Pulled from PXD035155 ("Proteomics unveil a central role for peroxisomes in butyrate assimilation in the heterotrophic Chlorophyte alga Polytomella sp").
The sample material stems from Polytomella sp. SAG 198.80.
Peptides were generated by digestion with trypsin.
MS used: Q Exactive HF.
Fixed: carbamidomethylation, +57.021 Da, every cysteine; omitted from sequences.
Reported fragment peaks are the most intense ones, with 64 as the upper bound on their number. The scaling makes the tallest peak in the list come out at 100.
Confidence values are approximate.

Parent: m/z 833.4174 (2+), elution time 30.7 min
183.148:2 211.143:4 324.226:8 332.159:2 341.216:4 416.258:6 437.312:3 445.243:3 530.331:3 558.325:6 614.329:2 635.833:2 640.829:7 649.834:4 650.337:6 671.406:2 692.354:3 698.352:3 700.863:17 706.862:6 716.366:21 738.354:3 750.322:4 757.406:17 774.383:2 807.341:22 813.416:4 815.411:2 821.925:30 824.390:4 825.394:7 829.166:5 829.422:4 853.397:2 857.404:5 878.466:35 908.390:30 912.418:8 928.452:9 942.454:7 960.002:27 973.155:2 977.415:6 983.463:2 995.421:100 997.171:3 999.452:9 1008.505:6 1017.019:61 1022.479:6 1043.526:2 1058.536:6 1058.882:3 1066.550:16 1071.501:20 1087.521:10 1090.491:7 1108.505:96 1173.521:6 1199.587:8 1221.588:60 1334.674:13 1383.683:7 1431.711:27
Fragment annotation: 750.322 -> y6, 807.341 -> y7, 908.390 -> y8, 995.421 -> y9, 1108.505 -> y10, 1221.588 -> y11, 1334.674 -> y12, 1431.711 -> y13, 716.366 -> y13^2, 332.159 -> b3, 445.243 -> b4, 558.325 -> b5, 671.406 -> b6, 977.415 -> y9-H2O, 1090.491 -> y10-H2O, 530.331 -> a5, 183.148 -> PL-CO internal, 211.143 -> PL internal, 324.226 -> PLL internal, 437.312 -> PLLL internal
Proposed peptide: YAPLLLSTGTSEEER [confident]
Theoretical neutral mass: 1664.8257 Da
Precursor mass error: -3.3 ppm
Explained intensity: 51%
Cleavages seen: 8 of 14
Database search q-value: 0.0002
Protein: TOG domain-containing protein (PPAR00522_LOCUS16125, A0A7S0VCH6)
Observed mass: 1664.820 Da
Stretches of unproven order: Y1-A2, T10-R15